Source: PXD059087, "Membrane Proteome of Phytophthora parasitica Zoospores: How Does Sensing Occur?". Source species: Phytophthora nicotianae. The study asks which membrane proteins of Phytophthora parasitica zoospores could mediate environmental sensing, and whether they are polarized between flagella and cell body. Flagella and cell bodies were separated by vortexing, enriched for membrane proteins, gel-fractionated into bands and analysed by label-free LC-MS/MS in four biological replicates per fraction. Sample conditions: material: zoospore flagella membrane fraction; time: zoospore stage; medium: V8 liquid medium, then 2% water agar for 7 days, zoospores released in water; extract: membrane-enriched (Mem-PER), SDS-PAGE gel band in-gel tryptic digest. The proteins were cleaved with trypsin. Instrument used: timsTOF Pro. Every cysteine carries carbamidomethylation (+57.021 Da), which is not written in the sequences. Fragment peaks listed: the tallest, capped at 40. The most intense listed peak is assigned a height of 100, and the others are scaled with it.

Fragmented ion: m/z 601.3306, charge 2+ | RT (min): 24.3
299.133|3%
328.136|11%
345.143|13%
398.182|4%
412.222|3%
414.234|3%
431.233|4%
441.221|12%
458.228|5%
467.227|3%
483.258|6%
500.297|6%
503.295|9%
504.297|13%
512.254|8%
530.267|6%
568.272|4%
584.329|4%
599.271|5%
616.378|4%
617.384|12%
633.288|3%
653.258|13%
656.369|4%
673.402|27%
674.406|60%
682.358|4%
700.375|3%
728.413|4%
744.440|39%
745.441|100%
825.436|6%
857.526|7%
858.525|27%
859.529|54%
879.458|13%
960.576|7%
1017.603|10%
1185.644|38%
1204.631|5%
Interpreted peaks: 503.295 is y4, 616.378 is y5, 673.402 is y6, 744.440 is y7, 857.526 is y8, 345.143 is b4, 458.228 is b5, 656.369 is y6-NH3, 568.272 is b7-H2O
Candidates:
  DAGTIAGLTVQR, 90%
PTMs: none | Monoisotopic mass: 1200.6463 Da | Precursor error: +0.3 ppm | Backbone bonds with an ion: 5 of 11 | Precursor neutral mass: 1200.647 Da | Stretches of unproven order: D1-T4, T9-R12